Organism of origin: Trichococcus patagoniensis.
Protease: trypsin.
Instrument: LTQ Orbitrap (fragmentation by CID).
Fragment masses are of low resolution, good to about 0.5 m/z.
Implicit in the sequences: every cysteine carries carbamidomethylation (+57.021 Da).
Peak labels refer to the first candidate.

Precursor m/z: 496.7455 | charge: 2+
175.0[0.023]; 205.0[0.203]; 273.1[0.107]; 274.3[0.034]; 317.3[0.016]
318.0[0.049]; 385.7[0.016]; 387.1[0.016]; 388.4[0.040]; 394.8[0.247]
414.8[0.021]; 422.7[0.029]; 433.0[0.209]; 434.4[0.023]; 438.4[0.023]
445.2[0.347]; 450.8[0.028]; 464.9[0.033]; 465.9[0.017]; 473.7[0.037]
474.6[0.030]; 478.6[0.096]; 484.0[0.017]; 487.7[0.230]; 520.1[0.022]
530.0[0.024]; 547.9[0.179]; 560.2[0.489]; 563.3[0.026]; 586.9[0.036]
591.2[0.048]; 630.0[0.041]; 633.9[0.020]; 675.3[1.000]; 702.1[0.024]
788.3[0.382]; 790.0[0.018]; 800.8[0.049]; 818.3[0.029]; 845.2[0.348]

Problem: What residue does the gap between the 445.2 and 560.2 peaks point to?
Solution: Observed 115.0, residue mass 115.0, matched to aspartate (D).

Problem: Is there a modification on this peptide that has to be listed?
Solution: No, there is none to report.

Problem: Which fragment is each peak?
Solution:
- 175.0: y1
- 388.4: y3
- 445.2: y4
- 560.2: y5
- 675.3: y6
- 788.3: y7
- 394.8: y7(2+)
- 845.2: y8
- 205.0: b2
- 318.0: b3
- 433.0: b4
- 547.9: b5
- 818.3: b8
- 530.0: b5-H2O
- 702.1: b7-NH3
- 520.1: a5
- 487.7: precursor-H2O(2+)

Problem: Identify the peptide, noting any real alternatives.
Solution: FGLDDGNVR
Confidence: very high, 99%
Alternative assignments: n/a

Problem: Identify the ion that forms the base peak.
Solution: What appears at m/z 675.3 is y6, namely the last 6 residues (DDGNVR), charge 1+.